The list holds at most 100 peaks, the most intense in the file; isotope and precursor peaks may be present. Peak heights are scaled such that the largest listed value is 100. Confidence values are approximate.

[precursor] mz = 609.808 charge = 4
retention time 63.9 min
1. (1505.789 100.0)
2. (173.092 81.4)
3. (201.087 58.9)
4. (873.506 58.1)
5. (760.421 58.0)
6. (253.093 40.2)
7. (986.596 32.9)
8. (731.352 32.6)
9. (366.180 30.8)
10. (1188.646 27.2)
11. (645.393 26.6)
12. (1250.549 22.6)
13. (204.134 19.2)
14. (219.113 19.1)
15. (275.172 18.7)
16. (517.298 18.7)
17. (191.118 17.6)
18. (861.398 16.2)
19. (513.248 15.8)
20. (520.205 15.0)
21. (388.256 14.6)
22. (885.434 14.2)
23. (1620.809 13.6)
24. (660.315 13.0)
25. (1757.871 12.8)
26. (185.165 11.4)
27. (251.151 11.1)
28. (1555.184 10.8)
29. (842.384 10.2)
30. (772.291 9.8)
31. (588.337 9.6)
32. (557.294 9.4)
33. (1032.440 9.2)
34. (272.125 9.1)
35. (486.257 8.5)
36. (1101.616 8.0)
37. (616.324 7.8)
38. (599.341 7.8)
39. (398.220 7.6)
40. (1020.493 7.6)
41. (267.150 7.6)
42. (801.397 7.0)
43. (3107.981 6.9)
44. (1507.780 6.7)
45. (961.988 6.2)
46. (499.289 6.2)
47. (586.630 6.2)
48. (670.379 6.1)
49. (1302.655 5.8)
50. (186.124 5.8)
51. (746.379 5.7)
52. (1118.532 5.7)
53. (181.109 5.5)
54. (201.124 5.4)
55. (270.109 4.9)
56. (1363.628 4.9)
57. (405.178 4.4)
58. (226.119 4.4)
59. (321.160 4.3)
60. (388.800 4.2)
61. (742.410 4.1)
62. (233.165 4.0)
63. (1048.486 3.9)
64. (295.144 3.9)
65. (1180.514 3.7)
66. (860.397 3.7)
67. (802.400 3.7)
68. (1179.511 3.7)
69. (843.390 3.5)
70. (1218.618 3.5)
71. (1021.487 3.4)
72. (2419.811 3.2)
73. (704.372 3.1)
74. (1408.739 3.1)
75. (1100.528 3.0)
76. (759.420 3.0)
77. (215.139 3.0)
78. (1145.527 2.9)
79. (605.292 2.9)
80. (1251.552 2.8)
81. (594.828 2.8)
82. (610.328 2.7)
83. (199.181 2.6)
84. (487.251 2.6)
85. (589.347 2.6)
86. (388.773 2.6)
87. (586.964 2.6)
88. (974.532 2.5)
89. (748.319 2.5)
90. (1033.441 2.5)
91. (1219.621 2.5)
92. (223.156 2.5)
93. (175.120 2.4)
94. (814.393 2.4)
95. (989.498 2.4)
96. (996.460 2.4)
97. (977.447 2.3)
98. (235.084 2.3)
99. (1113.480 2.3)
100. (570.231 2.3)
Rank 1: AEAFFLHDPGYSDLLDKELAGK (99%)
Modified residues: none
Calculated monoisotopic mass: 2435.2009 Da
Share of listed intensity explained: 68%
Cleavages seen: 16 of 21
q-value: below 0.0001
Matched peaks:
  204.134 y_2
  275.172 y_3
  388.256 y_4
  517.298 y_5
  645.393 y_6
  760.421 y_7
  873.506 y_8
  986.596 y_9
  1101.616 y_10
  1188.646 y_11
  594.828 y_11²⁺
  1408.739 y_13
  1505.789 y_14
  1620.809 y_15
  1757.871 y_16
  586.630 y_16³⁺
  201.087 b_2
  272.125 b_3
  186.124 y_2-H2O
  499.289 y_5-H2O
  742.410 y_7-H2O
  173.092 a_2
  191.118 AF-CO internal
  219.113 AF internal
  223.156 LH-CO internal
  251.151 LH internal
  253.093 HD internal
  267.150 FF-CO internal
  270.109 DPG internal
  295.144 FF internal
  366.180 AFF internal
  398.220 FLH internal
  405.178 PGYS internal
  486.257 LDKE internal
  513.248 FLHD internal
  520.205 PGYSD internal
  586.964 y_16³⁺ iso1

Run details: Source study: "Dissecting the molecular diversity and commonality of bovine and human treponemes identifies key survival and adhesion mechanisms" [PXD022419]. Experimental condition: organism: Treponema phagedenis; material: cell pellet. Proteolytic enzyme: trypsin. Instrument of acquisition: Q Exactive.